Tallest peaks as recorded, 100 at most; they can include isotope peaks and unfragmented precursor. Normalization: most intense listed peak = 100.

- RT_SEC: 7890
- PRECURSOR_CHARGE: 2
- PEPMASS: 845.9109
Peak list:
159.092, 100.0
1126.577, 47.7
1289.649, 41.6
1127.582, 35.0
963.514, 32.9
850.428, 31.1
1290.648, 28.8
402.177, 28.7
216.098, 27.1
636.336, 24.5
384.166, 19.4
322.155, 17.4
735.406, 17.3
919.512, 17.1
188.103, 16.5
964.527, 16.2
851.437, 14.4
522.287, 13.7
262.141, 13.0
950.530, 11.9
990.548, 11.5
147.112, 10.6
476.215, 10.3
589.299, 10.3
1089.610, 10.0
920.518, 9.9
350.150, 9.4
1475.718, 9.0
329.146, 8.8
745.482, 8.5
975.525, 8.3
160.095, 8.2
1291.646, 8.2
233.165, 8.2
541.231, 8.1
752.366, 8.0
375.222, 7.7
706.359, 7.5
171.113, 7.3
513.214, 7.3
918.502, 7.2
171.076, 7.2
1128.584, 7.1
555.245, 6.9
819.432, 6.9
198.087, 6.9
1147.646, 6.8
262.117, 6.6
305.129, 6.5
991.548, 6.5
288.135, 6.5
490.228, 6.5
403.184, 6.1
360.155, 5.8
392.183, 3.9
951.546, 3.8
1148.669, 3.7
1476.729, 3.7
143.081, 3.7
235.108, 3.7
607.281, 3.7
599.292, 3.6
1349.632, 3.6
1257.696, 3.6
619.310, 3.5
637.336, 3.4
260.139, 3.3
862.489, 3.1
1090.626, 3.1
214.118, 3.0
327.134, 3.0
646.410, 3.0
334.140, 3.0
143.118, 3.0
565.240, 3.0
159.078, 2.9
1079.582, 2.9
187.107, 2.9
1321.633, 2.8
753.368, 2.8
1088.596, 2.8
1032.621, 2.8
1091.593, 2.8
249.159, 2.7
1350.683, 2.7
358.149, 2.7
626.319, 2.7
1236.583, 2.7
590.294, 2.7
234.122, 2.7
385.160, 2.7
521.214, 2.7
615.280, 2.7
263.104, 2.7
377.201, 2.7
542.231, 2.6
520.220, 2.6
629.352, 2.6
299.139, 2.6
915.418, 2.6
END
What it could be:
* NTWYYIDVNFIDK (confident)
PTMs: none; Chemical formula: C81H111N17O23; Error: +2.0 ppm; Matched intensity: 69%; Bonds covered: 11 of 12; Neutral mass: 1689.807 Da; Order taken from the database: N1-T2
Fragment ions: 147.112 = y1, 159.092 = imm W, 160.095 = imm W isotope, 188.103 = a2, 198.087 = b2-H2O, 214.118 = VN internal, 216.098 = b2, 234.122 = NF-CO internal, 260.139 = TW-CO internal, 262.117 = NF internal, 262.141 = y2, 288.135 = TW internal, 299.139 = YY-CO internal, 322.155 = WY-CO internal, 327.134 = YY internal, 329.146 = DVN internal, 350.150 = WY internal, 375.222 = y3, 384.166 = b3-H2O, 392.183 = YID internal, 402.177 = b3, 403.184 = b3 isotope, 476.215 = DVNF internal, 490.228 = NFID internal, 513.214 = WYY internal, 522.287 = y4, 555.245 = YYID internal, 565.240 = b4, 619.310 = y5-NH3, 636.336 = y5, 637.336 = y5 isotope, 735.406 = y6, 850.428 = y7, 851.437 = y7 isotope, 963.514 = y8, 1126.577 = y9, 1127.582 = y9 isotope, 1128.584 = y9 2nd isotope, 1289.649 = y10, 1290.648 = y10 isotope, 1291.646 = y10 2nd isotope, 1475.718 = y11, 1476.729 = y11 isotope

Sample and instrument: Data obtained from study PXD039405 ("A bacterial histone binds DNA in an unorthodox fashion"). Peptides were generated by digestion with trypsin. Fragmentation technique: HCD.